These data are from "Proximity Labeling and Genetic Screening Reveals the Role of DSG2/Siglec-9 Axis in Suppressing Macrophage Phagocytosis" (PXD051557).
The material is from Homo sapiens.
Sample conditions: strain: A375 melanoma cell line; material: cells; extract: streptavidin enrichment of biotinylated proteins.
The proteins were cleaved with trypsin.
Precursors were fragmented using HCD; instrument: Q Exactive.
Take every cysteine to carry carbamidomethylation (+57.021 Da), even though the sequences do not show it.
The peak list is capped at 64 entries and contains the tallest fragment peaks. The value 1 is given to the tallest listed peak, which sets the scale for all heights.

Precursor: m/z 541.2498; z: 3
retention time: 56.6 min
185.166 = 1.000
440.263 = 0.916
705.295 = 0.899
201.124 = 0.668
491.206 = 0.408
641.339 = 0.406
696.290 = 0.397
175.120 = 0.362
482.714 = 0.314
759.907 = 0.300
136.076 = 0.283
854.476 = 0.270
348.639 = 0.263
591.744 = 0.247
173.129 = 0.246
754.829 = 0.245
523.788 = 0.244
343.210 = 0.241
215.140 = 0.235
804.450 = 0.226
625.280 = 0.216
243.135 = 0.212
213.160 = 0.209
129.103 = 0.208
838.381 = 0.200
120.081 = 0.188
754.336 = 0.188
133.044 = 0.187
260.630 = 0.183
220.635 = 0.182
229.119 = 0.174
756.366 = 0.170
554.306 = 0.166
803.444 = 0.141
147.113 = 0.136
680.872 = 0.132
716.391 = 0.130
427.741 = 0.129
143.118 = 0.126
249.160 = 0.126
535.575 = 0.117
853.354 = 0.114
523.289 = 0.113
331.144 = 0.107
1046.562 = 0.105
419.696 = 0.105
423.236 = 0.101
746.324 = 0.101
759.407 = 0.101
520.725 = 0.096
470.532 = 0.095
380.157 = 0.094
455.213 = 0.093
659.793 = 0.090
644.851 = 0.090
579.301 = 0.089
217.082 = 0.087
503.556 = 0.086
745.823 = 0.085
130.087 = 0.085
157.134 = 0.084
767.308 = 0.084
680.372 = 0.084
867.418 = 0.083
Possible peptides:
- LVCAVDAVDSNPPAR + a calcium ion in place of two protons (+37.947 Da) (site open), fairly confident, 90%
Protein match: Sialic acid-binding Ig-like lectin 9 (SIGLEC9, Q9Y336)
Protein positions: 270-284
Protein's organism: Homo sapiens
Matched peaks: 175.120 [y1]; 343.210 [y3]; 440.263 [y4]; 220.635 [y4++]; 554.306 [y5]; 641.339 [y6]; 756.366 [y7]; 625.280 [y12++]; 705.295 [y13++]; 470.532 [y13+++]; 754.829 [y14++]; 503.556 [y14+++]; 213.160 [b2]; 767.308 [b7]; 423.236 [y4-NH3]; 696.290 [y13-H2O++]; 745.823 [y14-H2O++]; 746.324 [y14-NH3++]; 185.166 [a2]; 535.575 [precursor-NH3+++]; 331.144 [int. VCA]; 133.044 [immonium C(cam)]